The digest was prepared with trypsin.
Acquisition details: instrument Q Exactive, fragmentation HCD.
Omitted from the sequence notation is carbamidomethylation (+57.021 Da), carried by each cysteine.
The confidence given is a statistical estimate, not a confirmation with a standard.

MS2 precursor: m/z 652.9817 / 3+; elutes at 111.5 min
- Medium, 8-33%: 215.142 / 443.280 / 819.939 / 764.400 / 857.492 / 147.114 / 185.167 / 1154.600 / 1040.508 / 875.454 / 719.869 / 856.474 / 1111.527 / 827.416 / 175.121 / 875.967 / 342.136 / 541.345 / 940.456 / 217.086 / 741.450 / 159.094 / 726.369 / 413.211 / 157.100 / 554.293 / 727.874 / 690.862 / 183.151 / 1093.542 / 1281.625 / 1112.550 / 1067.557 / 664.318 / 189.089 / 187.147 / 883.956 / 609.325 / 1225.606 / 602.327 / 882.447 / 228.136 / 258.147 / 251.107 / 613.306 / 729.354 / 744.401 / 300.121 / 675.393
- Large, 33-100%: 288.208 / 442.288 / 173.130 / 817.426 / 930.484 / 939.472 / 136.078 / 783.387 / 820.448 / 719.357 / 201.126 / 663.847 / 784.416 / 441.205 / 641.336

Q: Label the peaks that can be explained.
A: y1+ +K at 147.11, y5+ at 609.33, y7+ +SW at 882.45, y8+ +G at 939.47, y9+ +T at 1040.51, y10+ +A at 1111.53, y12+ +AV at 1281.63, y12++ at 641.34, b2+ +GV at 157.10, b3+ +T at 258.15, y10-H2O+ at 1093.54, y14-H2O++ at 726.37, imm W at 159.09

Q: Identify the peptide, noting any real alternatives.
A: GVTDDGMAVATGSWDSFLK (very strong, 99%)

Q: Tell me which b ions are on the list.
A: b2 and b3.

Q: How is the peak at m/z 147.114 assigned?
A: Identity of m/z 147.114: y1+ - the last residue (K), charge 1+.

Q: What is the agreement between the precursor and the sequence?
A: The deviation from the calculated m/z of 652.9718 is +15.2 ppm.

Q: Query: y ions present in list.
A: y1, y5, y7, y8, y9, y10 and y12.